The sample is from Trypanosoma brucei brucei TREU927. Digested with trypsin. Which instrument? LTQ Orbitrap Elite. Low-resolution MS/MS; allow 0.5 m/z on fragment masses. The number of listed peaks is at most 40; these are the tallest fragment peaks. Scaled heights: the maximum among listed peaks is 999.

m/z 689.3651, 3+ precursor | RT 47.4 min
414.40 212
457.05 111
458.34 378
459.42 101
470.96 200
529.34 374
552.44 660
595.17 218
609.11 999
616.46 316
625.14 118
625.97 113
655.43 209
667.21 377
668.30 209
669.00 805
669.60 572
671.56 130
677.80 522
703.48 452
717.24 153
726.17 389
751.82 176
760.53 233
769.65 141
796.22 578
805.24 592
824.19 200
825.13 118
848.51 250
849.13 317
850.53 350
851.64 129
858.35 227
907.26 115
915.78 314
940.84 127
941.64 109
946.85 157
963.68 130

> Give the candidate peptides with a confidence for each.
1. VHDPQHILYLFSSASPVR [very strong]

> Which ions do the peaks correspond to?
m/z 609.11: b10++
m/z 552.44: b9++
m/z 805.24: b14++
m/z 703.48: y7+
m/z 726.17: b12++
m/z 458.34: y4+
m/z 529.34: y5+
m/z 850.53: y8+
m/z 616.46: y6+
m/z 915.78: y16++
m/z 848.51: b15++
m/z 760.53: b13-H2O++
m/z 858.35: y15++
m/z 414.40: b7++
m/z 470.96: b8++
m/z 946.85: b17++
m/z 769.65: b13++
m/z 963.68: y9+
m/z 851.64: y8+ iso1
m/z 459.42: y4+ iso1